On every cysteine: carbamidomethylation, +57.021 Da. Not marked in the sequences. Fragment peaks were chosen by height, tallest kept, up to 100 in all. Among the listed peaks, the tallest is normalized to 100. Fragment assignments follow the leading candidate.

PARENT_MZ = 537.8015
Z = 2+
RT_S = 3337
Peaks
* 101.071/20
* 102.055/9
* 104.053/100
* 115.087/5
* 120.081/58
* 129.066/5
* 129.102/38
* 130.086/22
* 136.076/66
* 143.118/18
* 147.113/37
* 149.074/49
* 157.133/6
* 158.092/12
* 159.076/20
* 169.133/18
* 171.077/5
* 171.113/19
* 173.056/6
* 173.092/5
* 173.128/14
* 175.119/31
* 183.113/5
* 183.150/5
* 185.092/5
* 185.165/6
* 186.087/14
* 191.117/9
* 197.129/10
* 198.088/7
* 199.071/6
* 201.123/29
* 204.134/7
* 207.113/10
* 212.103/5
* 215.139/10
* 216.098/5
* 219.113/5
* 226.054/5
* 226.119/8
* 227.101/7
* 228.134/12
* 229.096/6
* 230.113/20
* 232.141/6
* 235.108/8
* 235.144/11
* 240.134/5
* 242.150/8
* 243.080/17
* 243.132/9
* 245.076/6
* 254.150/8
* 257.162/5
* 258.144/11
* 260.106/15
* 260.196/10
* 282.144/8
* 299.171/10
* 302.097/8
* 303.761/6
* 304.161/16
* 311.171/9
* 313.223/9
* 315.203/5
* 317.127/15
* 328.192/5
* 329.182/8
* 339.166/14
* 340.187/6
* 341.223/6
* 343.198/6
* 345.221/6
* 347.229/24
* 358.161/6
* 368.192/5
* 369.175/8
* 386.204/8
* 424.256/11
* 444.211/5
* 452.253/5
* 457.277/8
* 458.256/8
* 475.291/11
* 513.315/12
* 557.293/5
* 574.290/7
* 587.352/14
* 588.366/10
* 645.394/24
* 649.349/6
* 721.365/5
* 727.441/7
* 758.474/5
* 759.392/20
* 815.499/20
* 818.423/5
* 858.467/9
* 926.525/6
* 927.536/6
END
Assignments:
- Q immonium, 101.07
- M immonium, 104.05
- y1-H2O, 129.10
- y1-NH3, 130.09
- y1, 147.11
- int. GLG, 228.13
- b2-NH3, 243.08
- b2, 260.11
- y2, 260.20
- int. QGL, 299.17
- int. LQS-H2O, 311.17
- b3, 317.13
- int. LQS, 329.18
- y3, 347.23
- int. GLQS, 386.20
- y4-H2O, 457.28
- y4-NH3, 458.26
- y4, 475.29
- y5, 588.37
- y6, 645.39
- y7, 758.47
- y8, 815.50
- y9-NH3, 926.53
- y9-NH3 M+1, 927.54
Call: MQGLGLQSLK
Posterior probability: 0.99
Formula: C46H83N13O14S
Precursor mass error: -1.7 ppm
Intensity explained: 35%
Organism: Drosophila melanogaster
Order taken from the database: M1-Q2

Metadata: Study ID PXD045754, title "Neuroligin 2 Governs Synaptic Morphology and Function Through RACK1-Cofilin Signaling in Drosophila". organism=Drosophila melanogaster. Conditions of this sample: extract: affinity pull-down. Protease: trypsin. The instrument in this experiment was Q Exactive; ions were fragmented by HCD.